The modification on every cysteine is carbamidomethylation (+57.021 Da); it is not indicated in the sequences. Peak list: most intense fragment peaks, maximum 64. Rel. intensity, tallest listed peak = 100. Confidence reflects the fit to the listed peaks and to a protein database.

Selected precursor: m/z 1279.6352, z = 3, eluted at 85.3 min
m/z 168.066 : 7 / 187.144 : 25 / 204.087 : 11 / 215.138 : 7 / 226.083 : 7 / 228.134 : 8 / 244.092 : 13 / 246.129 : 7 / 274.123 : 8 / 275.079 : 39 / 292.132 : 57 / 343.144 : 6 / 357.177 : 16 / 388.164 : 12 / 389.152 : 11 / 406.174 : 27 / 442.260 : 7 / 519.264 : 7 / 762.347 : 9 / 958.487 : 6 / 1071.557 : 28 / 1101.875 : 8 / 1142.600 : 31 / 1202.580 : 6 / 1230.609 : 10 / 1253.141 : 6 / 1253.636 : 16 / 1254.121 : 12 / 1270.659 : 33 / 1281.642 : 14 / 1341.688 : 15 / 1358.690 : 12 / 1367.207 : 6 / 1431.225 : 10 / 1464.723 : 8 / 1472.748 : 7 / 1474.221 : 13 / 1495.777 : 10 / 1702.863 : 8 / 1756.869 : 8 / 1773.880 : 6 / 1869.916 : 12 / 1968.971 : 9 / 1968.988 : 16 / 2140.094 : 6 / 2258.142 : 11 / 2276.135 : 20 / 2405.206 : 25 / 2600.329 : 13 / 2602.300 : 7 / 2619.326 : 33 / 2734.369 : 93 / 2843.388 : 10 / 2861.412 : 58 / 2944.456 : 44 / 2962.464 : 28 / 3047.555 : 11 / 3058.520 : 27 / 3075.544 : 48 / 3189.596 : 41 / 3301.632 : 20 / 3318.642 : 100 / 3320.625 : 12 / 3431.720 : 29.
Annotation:
* 187.144 = a2
* 215.138 = b2
* 226.083 = internal-EN-H2O
* 228.134 = internal-LN
* 244.092 = internal-EN
* 274.123 = y2-H2O
* 275.079 = internal-NC
* 292.132 = y2
* 357.177 = internal-LDQ
* 388.164 = y3-H2O
* 389.152 = y3-NH3
* 406.174 = y3
* 519.264 = y4
* 762.347 = y6
* 1253.141 = b22++
* 1253.636 = b22++ isotope
* 1281.642 = b11-NH3
* 1358.690 = b24-NH3++
* 1367.207 = b24++
* 1431.225 = b25++
* 1472.748 = b26-H2O++
* 1869.916 = b16
* 1968.971 = b17
* 2258.142 = b20-H2O
* 2276.135 = b20
* 2600.329 = b23-H2O
* 2843.388 = b25-H2O
* 2861.412 = b25
* 2944.456 = b26-H2O
* 2962.464 = b26
* 3047.555 = a27
* 3058.520 = b27-NH3
* 3075.544 = b27
* 3189.596 = b28
* 3301.632 = b29-NH3
* 3318.642 = b29
* 3431.720 = b30
Leading candidate: TIDDLEEK(+42.01)LAQAKEENVGLHQTLDQTLNELNCI
Assignment confidence: very low

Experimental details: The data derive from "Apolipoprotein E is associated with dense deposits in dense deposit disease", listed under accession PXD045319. The sample derives from Homo sapiens. The study compares the glomerular proteome of two forms of C3 glomerulopathy, dense deposit disease and C3 glomerulonephritis, to explain why deposits appear dense only in dense deposit disease. Glomeruli were laser-microdissected from kidney biopsies of patient cases and controls and analysed by label-free LC-MS/MS. Experimental condition: material: laser-microdissected glomeruli (FFPE kidney biopsy); clinical group: C3 glomerulonephritis. Cleavage enzyme: trypsin.